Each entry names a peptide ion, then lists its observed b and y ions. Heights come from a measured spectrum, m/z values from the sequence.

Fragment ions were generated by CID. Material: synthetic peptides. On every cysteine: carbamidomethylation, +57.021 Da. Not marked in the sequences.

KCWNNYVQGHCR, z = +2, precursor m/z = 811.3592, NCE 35
289.133 40 b2
335.150 100 y2
472.209 90 y3
475.212 20 b3
529.230 410 y4
574.257 20 y9 2+
575.759 30 b9 2+
589.255 20 b4
644.288 10 b10 2+
657.289 440 y5
667.296 130 y10 2+
703.298 30 b5
724.303 20 b11 2+
747.312 999 y11 2+
756.357 390 y6
866.361 50 b6
919.420 220 y7
965.430 100 b7
1033.463 200 y8
1093.488 110 b8
1147.506 200 y9
1150.510 30 b9
1287.569 100 b10
1333.585 270 y10
1447.599 20 b11
1493.616 50 y11

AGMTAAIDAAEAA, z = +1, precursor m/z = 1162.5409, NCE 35
503.228 30 b6
616.312 70 b7
660.320 10 y7
731.339 80 b8
802.376 170 b9
873.413 240 b10
1002.456 629 b11
1073.493 999 b12

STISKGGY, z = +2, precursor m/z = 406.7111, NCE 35
182.081 70 y1
189.087 360 b2
239.103 20 y2
296.124 20 y3
302.171 60 b3
312.671 150 y6 2+
316.174 30 b7 2+
363.195 40 y7 2+
389.203 160 b4
424.219 70 y4
511.251 559 y5
517.298 20 b5
574.320 10 b6
624.335 999 y6
631.341 30 b7

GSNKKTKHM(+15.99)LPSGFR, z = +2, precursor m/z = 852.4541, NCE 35
515.294 200 b5
563.294 599 y5
616.341 300 b6
676.378 300 y6
691.864 100 b13 2+
723.406 100 y12 2+
744.436 500 b7
780.427 100 y13 2+
823.413 300 y7
823.943 200 y14 2+
960.472 999 y8
1028.531 100 b9
1088.567 200 y9
1141.615 300 b10
1189.615 500 y10
1317.710 200 y11

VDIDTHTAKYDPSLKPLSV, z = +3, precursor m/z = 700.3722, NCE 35
215.103 10 b2
328.187 10 b3
415.255 70 y4
420.763 260 y8 2+
427.206 20 b8 2+
443.214 20 b4
478.277 20 y9 2+
491.254 30 b9 2+
543.350 50 y5
544.261 30 b5
559.808 20 y10 2+
572.785 70 b10 2+
623.856 110 y11 2+
630.299 999 b11 2+
656.434 140 y6
659.374 70 y12 2+
678.825 120 b12 2+
681.320 100 b6
709.898 10 y13 2+
722.341 30 b13 2+
743.466 50 y7
778.883 120 b14 2+
782.368 30 b7
828.951 100 y15 2+
840.519 649 y8
842.931 110 b15 2+
853.405 60 b8
886.465 130 y16 2+
891.457 60 b16 2+
943.007 130 y17 2+
947.999 60 b17 2+
955.546 40 y9
981.500 30 b9
991.515 80 b18 2+
1000.520 90 y18 2+
1118.609 30 y10
1144.563 10 b10
1259.590 110 b11

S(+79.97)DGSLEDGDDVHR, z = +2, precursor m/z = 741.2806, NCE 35
283.033 30 b2
312.178 140 y2
340.054 10 b3
407.178 10 y7 2+
411.246 170 y3
427.086 30 b4
471.699 20 y8 2+
526.273 200 y4
528.241 80 y9 2+
571.757 500 y10 2+
600.268 999 y11 2+
641.300 70 y5
657.781 280 y12 2+
669.213 50 b6
698.322 549 y6
784.240 60 b7
813.349 460 y7
942.391 330 y8
956.288 50 b9
1055.475 130 y9
1071.315 30 b10
1142.507 50 y10
1307.442 70 b12

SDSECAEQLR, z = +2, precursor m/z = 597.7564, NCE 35
175.119 90 y1
203.066 70 b2
288.203 290 y2
290.098 80 b3
388.690 110 y6 2+
416.262 500 y3
419.141 110 b4
453.211 30 y7 2+
496.727 699 y8 2+
545.304 609 y4
554.240 40 y9 2+
579.172 310 b5
616.341 659 y5
650.209 150 b6
776.372 999 y6
779.251 200 b7
905.415 250 y7
907.310 180 b8
992.447 210 y8
1020.394 230 b9